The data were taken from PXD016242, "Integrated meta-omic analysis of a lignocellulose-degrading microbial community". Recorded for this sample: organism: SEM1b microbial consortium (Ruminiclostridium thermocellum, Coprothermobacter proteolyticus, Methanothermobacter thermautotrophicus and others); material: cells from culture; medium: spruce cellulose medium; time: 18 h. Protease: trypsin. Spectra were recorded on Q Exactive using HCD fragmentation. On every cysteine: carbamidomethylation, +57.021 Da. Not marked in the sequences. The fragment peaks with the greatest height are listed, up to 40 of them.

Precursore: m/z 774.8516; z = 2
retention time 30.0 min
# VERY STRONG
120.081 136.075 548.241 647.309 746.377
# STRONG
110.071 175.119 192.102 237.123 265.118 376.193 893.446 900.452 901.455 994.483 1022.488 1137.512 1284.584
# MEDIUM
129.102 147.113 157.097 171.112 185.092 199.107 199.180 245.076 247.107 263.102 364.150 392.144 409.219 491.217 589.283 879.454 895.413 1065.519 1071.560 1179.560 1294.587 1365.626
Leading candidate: YTFDEFVVGDSNR
Conf.: 0.99
Error: -0.4 ppm
Protein's organism: Coprothermobacter proteolyticus
Order not fixed by the main ion series: Y1-T2, S11-N12
Fragment assignments: 175.119 y1; 376.193 y3; 491.217 y4; 548.241 y5; 647.309 y6; 746.377 y7; 893.446 y8; 1022.488 y9; 1137.512 y10; 1284.584 y11; 265.118 b2; 247.107 b2-H2O; 237.123 a2; 129.102 internal VG-CO; 157.097 internal VG; 245.076 internal DE; 263.102 internal FD; 364.150 internal TFD; 392.144 internal FDE; 120.081 imm. F; 136.075 imm. Y
Another precursor seems to contribute: SPADNADEILDFSR (2+), giving 185.092 b2; 409.219 y3; 879.454 y7; 994.483 y8; 1065.519 y9; 1179.560 y10; 1294.587 y11; 1365.626 y12